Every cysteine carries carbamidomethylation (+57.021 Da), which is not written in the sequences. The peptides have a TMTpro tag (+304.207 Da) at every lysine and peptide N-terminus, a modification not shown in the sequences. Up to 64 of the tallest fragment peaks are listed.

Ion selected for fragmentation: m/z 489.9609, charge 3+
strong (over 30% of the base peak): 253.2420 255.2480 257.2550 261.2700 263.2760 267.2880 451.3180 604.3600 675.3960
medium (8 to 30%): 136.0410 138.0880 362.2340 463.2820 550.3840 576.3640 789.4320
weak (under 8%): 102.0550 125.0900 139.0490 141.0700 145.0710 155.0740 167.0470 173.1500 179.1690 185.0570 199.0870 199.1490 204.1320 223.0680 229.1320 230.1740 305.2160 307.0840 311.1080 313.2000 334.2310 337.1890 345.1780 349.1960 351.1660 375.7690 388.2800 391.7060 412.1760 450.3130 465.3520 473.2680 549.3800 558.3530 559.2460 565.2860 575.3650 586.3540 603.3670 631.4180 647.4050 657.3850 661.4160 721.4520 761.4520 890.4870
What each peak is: y1 +K at 451.3180; y2 +V at 550.3840; b1 +G at 362.2340; b3 +EL at 604.3600; b4 +A at 675.3960; b5 +N at 789.4320; y3-H2O at 661.4160; b2-H2O at 473.2680; b3-H2O at 586.3540; b4-H2O at 657.3850; a2 at 463.2820; a3 at 576.3640; a4 at 647.4050; imm. E at 102.0550
Peptide: GELANEVK
Estimated confidence: high
Modifications: only the fixed ones
Chemical formula: C52[13C]14H112N12[15N]4O20
Precursor error: +1.3 ppm
Intensity explained: 29%
Backbone bonds with an ion: 6 of 7
Precursor neutral mass: 1466.861 Da

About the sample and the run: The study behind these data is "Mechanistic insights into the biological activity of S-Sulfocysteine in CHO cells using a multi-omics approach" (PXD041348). Biological source: Cricetulus griseus. The sample was digested using trypsin. Measurements were performed with timsTOF Pro as the instrument.